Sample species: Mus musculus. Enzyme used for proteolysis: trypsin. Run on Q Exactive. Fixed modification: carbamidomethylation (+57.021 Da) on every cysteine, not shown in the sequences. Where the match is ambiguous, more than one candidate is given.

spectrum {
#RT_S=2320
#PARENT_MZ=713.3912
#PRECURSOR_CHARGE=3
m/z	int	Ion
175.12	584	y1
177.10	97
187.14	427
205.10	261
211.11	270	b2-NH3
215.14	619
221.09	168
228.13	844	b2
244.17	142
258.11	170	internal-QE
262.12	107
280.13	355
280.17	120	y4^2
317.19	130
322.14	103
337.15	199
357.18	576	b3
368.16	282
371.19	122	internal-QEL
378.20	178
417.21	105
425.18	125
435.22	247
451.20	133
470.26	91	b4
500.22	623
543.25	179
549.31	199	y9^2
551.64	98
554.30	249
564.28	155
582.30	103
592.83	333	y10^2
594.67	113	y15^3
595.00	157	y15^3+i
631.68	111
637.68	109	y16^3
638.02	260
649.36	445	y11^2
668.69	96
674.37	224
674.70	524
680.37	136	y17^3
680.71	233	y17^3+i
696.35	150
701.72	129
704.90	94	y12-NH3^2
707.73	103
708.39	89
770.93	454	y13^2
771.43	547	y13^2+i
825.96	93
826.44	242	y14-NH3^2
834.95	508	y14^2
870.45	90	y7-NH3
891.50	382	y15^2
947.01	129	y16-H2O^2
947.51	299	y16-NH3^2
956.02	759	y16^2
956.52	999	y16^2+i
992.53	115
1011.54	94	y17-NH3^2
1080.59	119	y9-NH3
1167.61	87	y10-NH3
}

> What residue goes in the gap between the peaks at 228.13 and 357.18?
The residue mass of glutamate (E) is 129.04, which matches the gap of 129.05.

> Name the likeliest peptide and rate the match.
VQELQDKLSPLAQELRDR (confident)